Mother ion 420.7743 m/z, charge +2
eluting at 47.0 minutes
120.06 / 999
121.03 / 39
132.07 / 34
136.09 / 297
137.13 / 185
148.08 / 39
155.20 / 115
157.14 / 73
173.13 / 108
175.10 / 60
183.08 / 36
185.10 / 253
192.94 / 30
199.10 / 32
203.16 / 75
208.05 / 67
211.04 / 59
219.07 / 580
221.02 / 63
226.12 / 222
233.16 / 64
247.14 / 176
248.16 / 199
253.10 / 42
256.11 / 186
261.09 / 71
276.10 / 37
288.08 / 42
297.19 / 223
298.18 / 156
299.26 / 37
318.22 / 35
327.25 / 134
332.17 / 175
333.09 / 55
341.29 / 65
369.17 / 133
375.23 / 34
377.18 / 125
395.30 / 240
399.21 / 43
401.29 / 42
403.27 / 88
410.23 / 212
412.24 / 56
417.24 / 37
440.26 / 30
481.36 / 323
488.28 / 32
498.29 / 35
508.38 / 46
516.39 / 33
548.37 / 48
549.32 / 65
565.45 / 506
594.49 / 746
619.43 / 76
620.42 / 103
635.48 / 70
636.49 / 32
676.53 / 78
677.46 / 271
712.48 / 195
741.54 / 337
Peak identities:
- 155.20: y1
- 226.12: y2
- 297.19: y3
- 410.23: y4
- 481.36: y5
- 594.49: y6
- 741.54: y7
- 247.14: b2
- 219.07: a2
- 332.17: a3
- 403.27: a4
- 120.06: Imm-F
Candidate peptides:
#1 VFLALAAK[+8.0142], 0.99
PTMs: a heavy SILAC label on K8
Precursor mass error: -2.3 ppm
Share of listed intensity explained: 46%
Bonds covered: 7 of 7
Source protein: DNA-dependent protein kinase catalytic subunit (PRKDC, P78527)
Taxon: Homo sapiens

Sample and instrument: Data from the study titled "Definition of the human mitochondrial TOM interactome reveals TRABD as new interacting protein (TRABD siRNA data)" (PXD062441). The sample comes from Homo sapiens. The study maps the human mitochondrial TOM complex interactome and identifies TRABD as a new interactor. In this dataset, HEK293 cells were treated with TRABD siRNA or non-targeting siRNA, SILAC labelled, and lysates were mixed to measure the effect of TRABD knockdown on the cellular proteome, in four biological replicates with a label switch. Conditions of this sample: strain: HEK293 Flp-In T-REx; material: whole cell lysate; medium: SILAC DMEM high glucose with 10% dialyzed FBS; time: 72 h after siRNA transfection; silac mix: TRABD siRNA versus non-targeting siRNA. Protease used: trypsin. For these measurements the instrument was Orbitrap Ascend and fragmentation was done by HCD. MS2 resolution: low (0.5 m/z tolerance).